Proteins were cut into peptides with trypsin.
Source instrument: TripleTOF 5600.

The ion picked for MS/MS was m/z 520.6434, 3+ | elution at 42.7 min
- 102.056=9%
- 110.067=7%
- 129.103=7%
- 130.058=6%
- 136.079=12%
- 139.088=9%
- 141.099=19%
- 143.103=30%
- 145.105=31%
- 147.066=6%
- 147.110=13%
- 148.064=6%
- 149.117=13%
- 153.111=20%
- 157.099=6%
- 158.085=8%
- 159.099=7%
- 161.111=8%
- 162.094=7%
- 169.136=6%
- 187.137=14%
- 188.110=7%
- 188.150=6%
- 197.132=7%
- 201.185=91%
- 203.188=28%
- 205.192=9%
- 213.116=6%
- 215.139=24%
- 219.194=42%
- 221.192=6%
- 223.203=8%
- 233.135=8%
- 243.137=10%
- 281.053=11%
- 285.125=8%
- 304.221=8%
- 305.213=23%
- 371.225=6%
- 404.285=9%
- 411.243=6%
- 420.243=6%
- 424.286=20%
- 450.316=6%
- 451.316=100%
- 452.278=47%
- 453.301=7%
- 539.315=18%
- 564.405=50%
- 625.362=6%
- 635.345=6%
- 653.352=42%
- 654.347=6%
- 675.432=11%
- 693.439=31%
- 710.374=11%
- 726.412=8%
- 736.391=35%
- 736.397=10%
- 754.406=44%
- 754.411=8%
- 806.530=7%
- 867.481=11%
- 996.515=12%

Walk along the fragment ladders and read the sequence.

Since the precursor at m/z 520.6434 has charge 3+, its neutral mass is 1558.908 Da.

y series, read from the C-terminus, starting from water plus a proton (19.018):
y1 451.316: +432.298 = K(+304.21)
y2 564.405: +113.089 = L/I
y3 693.439: +129.034 = E
y4 806.530: +113.091 = L/I
The whole peptide (MH+) lies 753.39 above the last y ion, matching a gap of unknown composition

b series, read from the N-terminus, beginning at a proton (1.007):
b1 452.278: +451.271 = F with the terminal +304.21
b2 539.315: +87.037 = S
b3 653.352: +114.037 = N
b4 754.406: +101.054 = T
b5 867.481: +113.075 = L/I
b6 996.515: +129.034 = E
Between the last b ion and the whole peptide (MH+ - H2O): 545.39 = a gap consistent with K(+304.21) + L/I

The peptide assignment is [+304.2054]-FSNTLELK[+304.2054], for which the calculated mass is 1558.918 Da. The masses do not tell L from I, so that choice is not read from the ladders.

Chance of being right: 0.99
Matched peaks: y1 (451.32), y2 (564.41), b1 (452.28), b4 (754.41), b3 (653.35), b4-H2O (736.39), y3 (693.44), TL internal (215.14), whole tag (305.21), a1 (424.29), b2 (539.32), b6 (996.52), b5 (867.48), y3-H2O (675.43), imm. E (102.06), y4 (806.53), b3-H2O (635.35), a3 (625.36)